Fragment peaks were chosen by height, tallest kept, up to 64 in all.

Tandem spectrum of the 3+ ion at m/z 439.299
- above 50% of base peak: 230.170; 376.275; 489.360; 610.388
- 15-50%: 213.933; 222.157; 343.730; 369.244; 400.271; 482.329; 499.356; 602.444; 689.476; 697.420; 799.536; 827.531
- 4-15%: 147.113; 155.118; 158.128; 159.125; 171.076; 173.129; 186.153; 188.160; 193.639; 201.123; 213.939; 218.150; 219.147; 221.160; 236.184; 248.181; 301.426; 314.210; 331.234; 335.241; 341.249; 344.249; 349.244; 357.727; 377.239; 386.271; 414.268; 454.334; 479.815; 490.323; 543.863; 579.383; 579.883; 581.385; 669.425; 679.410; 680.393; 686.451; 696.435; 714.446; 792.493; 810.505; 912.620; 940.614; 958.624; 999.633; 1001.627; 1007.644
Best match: [+229.1629]-RLQSIIK[+229.1629], 45% / [+229.1629]-RLQSLLK[+229.1629], 45% / [+229.1629]-RLQSLIK[+229.1629], 10%
I/L variants: identical fragment masses.
Interpreted peaks, taking the likeliest candidate: {"int SI-CO": 173.129, "b1²⁺": 193.639, "int SI": 201.123, "intact tag": 230.170, "b3²⁺": 314.210, "b4²⁺": 357.727, "y1": 376.275, "b1": 386.271, "b5²⁺": 414.268, "b2-NH3": 482.329, "y2": 489.360, "b2": 499.356, "y3": 602.444, "b3-NH3": 610.388, "a4": 686.451, "y4": 689.476, "b4-H2O": 696.435, "b4-NH3": 697.420, "b4": 714.446, "a5": 799.536, "b5-NH3": 810.505, "b5": 827.531, "a6": 912.620, "b6": 940.614}

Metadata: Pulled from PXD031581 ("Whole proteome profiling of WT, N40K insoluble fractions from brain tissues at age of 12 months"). Sampled organism(s): Mus musculus. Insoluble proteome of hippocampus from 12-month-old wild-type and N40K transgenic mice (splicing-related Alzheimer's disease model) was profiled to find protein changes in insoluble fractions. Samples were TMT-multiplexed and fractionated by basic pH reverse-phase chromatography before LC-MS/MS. Experimental condition: run type: fraction series; material: hippocampus; time: 12 months of age; extract: RIPA-insoluble fraction (8 M urea, 2% SDS); tmt mix: wild type and N40K transgenic; fraction: 33. Proteins were proteolysed with trypsin. Spectra were recorded on Q Exactive HF using HCD fragmentation.